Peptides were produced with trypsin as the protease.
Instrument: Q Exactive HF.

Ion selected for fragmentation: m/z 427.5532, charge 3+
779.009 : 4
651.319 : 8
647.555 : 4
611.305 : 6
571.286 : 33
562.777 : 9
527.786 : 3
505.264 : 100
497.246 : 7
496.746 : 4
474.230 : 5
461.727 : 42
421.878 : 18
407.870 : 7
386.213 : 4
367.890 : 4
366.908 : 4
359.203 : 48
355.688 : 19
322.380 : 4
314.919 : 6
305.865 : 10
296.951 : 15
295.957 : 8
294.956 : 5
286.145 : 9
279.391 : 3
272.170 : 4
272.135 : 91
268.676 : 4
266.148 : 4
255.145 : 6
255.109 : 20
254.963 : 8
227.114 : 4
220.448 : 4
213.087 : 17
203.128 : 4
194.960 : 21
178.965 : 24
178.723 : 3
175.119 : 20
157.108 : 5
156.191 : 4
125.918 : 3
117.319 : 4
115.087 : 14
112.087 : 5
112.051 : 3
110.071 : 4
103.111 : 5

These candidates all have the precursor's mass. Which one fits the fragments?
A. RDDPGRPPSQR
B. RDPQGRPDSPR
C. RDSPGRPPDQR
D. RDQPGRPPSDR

B fits best.

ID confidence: 0.99
Ion assignments:
ion	m/z
imm(R-NH3)	112.087
y1-H2O	157.108
y1	175.119
internal DP	213.087
b2-NH3	255.109
y2-NH3	255.145
b2	272.135
y2	272.170
y5 2+	286.145
b6 2+	355.688
y3	359.203
precursor-NH3 3+	421.878
b8 2+	461.727
y4	474.230
y9-NH3 2+	496.746
b4	497.246
y9 2+	505.264
y10 2+	562.777
y5	571.286
internal PQGRPD	651.319